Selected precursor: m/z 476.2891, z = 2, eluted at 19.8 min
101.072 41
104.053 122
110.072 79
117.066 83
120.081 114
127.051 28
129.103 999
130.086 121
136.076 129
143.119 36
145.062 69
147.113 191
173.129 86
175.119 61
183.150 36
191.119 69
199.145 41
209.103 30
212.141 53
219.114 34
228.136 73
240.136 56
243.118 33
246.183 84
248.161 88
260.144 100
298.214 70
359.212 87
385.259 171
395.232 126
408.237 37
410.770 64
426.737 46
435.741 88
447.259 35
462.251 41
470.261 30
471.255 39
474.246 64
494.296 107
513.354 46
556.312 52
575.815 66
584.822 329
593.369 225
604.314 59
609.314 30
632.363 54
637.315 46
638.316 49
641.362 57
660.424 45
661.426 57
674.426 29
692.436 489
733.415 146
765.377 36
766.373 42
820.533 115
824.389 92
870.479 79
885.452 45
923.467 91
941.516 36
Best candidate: MKVVVFTK
Estimated confidence: 99%
Modified residues: none | Molecular formula: C45H78N10O10S | Calculated mass: 950.5623 Da | Error: +1.4 ppm | Share of listed intensity explained: 50% | Measured neutral mass: 950.564 Da | Order not shown by the fragments: none
Peak annotations:
immonium M 104.053
immonium F 120.081
y1-H2O 129.103
y1-NH3 130.086
y1 147.113
b2-NH3 243.118
y2 248.161
b2 260.144
internal VVV 298.214
b3 359.212
y3 395.232
y7++ 410.770
internal VVFT 447.259
y4 494.296
y5 593.369
y6-H2O 674.426
y6 692.436
y7 820.533
Probably mixed in: GSLGGLAHTTGEVVK (3+, m/z 475.93): b2 145.062, y2 246.183, b7 556.312, y6 632.363, y7 733.415, y9 941.516

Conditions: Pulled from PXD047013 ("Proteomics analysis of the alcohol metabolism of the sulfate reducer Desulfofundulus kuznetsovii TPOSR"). Derived from Desulfofundulus sp. TPOSR. Experimental condition: strain: TPOSR (DSM 110707); genome: GCF_011393055.1; material: cells; treatment: lactate (20 mM) as electron donor; time: mid-exponential phase. Digested with trypsin. Spectra were recorded on Orbitrap Exploris 480 using HCD fragmentation.